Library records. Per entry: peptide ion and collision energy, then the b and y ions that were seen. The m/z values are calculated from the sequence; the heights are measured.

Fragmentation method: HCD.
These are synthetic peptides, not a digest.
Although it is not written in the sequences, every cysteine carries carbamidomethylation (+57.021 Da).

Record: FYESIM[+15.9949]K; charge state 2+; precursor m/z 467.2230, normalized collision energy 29
<pre>
786.370 | 53.1 <y6>
623.307 | 100.0 <y5>
494.264 | 37.5 <y4>
440.182 | 2.1 <b3>
407.232 | 9.9 <y3>
393.689 | 4.8 <y6++>
312.157 | 7.5 <y5++>
311.139 | 23.7 <b2>
294.148 | 38.0 <y2>
147.113 | 8.3 <y1>
</pre>

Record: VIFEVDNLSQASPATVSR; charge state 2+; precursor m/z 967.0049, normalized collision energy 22
<pre>
1345.671 | 62.7 <y13>
1303.653 | 15.4 <b12>
1230.644 | 19.8 <y12>
1216.621 | 41.2 <b11>
1116.601 | 12.3 <y11>
1003.517 | 89.3 <y10>
930.493 | 40.2 <b8>
916.485 | 71.8 <y9>
860.929 | 36.1 <y16++>
817.409 | 14.6 <b7>
788.426 | 52.7 <y8>
717.389 | 55.7 <y7>
630.357 | 100.0 <y6>
588.339 | 16.6 <b5>
489.271 | 14.9 <b4>
262.151 | 31.0 <y2>
213.160 | 12.5 <b2>
175.119 | 11.1 <y1>
</pre>

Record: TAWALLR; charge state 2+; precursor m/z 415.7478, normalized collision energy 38
<pre>
729.441 | 6.7 <y6>
658.404 | 39.3 <y5>
472.324 | 52.1 <y4>
401.287 | 16.8 <y3>
288.203 | 11.6 <y2>
175.119 | 100.0 <y1>
173.092 | 11.1 <b2>
</pre>